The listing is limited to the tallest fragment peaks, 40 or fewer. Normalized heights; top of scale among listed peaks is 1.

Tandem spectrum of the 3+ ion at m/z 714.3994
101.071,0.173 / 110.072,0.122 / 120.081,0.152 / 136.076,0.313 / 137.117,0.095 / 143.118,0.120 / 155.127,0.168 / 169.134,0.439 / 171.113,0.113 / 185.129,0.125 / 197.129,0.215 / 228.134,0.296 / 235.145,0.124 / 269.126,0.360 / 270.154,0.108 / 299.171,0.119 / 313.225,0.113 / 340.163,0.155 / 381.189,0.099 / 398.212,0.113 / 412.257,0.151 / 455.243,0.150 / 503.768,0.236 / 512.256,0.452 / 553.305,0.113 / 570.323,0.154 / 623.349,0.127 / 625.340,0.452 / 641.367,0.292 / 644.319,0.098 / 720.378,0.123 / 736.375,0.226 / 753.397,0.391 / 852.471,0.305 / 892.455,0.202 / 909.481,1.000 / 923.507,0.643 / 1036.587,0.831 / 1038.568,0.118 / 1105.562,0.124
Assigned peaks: 155.127 = y1 +K(+8.01), 270.154 = y2 +D, 398.212 = y3 +Q, 512.256 = y4 +N, 625.340 = y5 +I, 753.397 = y6 +Q, 852.471 = y7 +V, 923.507 = y8 +A, 1036.587 = y9 +L, 171.113 = b2 +LG, 228.134 = b3 +G, 570.323 = b6 +LTQ, 641.367 = b7 +A, 909.481 = b10 +PGN, 137.117 = y1-H2O, 381.189 = y3-NH3, 736.375 = y6-NH3, 553.305 = b6-NH3, 623.349 = b7-H2O, 892.455 = b10-NH3, 143.118 = a2, 169.134 = PV-CO internal, 185.129 = LA internal, 197.129 = PV internal, 269.126 = PGN internal, 299.171 = AVQ internal, 340.163 = APGN internal, 412.257 = LAVQ internal, 101.071 = imm. Q
Candidate: LGGLTQAPGNPVLAVQINQDK(+8.01), 0.99
Modifications: a heavy SILAC label on K21 | Mass error: +1.5 ppm | Share of listed intensity explained: 83% | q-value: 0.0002 | Protein: Splicing factor U2AF 65 kDa subunit (U2AF2, P26368) | Position in protein: 175-195 | Species: Homo sapiens | Precursor neutral mass: 2140.176 Da

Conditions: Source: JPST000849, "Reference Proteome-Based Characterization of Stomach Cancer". Taxon: Homo sapiens. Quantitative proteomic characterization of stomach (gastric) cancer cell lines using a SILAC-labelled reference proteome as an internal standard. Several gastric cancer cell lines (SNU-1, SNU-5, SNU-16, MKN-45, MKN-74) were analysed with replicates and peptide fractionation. Protein digestion was performed with trypsin. Measured on Q Exactive (HCD).